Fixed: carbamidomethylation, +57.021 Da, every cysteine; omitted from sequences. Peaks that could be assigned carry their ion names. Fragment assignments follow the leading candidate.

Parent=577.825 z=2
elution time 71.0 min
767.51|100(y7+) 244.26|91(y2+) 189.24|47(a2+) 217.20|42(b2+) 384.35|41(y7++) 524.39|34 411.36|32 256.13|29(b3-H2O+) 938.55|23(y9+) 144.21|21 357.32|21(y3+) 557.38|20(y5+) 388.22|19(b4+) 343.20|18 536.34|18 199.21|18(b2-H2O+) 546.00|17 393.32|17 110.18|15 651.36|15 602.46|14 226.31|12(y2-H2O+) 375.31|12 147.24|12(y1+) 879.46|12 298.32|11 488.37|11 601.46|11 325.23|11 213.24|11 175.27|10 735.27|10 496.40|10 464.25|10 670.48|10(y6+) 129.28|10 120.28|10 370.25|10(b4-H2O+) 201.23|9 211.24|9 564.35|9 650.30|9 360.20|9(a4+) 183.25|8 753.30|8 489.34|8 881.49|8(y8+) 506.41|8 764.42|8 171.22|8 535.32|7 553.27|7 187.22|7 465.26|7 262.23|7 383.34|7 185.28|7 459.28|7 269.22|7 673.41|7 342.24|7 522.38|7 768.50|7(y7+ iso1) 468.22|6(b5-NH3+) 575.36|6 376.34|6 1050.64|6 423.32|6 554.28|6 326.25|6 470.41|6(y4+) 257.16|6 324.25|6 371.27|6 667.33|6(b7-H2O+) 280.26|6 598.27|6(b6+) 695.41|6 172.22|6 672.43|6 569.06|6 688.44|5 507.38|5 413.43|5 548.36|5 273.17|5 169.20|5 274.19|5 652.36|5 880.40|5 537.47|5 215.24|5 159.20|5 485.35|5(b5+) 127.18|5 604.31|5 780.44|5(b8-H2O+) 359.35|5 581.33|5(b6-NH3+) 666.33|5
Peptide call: DTGNPLSIIPK 99%
PTMs: none
Elemental formula: C51H87N13O17
Calculated monoisotopic mass: 1153.6343 Da
Explained intensity: 45%
Bond coverage: 9 of 10
Residues whose order the peaks leave open: D1-T2

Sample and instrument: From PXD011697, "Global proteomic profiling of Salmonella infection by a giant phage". Organism of origin: Salmonella phage SPN3US. Sample conditions: material: cells; medium: M9CA medium with glucose. Protease used: trypsin. What were the spectra measured on? Orbitrap Fusion Lumos. Fragments were measured at unit resolution, so match them within 0.5 m/z.